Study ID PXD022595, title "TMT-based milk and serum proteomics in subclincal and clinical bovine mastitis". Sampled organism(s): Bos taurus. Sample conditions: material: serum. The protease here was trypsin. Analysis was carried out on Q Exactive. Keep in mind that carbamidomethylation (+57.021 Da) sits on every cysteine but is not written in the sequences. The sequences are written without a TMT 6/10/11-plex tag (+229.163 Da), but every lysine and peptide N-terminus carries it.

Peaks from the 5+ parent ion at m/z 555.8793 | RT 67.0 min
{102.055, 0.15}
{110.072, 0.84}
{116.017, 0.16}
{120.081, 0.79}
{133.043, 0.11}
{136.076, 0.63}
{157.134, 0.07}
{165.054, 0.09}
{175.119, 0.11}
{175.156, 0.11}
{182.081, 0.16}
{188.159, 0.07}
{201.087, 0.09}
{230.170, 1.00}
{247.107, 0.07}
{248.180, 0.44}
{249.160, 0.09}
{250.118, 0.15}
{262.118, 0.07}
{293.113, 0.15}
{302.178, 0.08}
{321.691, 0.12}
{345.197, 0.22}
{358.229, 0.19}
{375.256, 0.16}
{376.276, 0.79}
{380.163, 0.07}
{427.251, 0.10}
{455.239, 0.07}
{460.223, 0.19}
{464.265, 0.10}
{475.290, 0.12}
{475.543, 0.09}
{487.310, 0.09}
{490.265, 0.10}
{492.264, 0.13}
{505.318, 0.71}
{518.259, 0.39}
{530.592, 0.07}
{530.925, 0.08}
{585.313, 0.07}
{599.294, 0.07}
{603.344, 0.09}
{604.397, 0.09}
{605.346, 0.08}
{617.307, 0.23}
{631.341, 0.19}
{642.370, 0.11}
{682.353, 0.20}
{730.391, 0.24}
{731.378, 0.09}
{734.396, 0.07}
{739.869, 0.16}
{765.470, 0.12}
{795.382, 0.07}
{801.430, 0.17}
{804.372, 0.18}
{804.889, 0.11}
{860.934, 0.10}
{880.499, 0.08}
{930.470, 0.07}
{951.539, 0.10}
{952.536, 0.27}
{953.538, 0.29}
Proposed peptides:
#1 QCIFNYLEN(deam)GHNQHREEK: almost certain, 98%
Modifications: deamidation on N9
Calculated monoisotopic mass: 2774.3600 Da
Share of listed intensity explained: 55%
Peak assignments: y1 at 376.276; y2 at 505.318; y5 2+ at 464.265; y7 2+ at 585.313; y9 2+ at 682.353; y9 3+ at 455.239; y10 2+ at 739.869; y12 2+ at 860.934; b1 at 358.229; b2 at 518.259; b3 at 631.341; y2-H2O at 487.310; y11-H2O 2+ at 795.382; a2 at 490.265; a3 at 603.344; int FN at 262.118; immonium E at 102.055; immonium H at 110.072; immonium F at 120.081; immonium C(cam) at 133.043; immonium Y at 136.076; intact tag at 230.170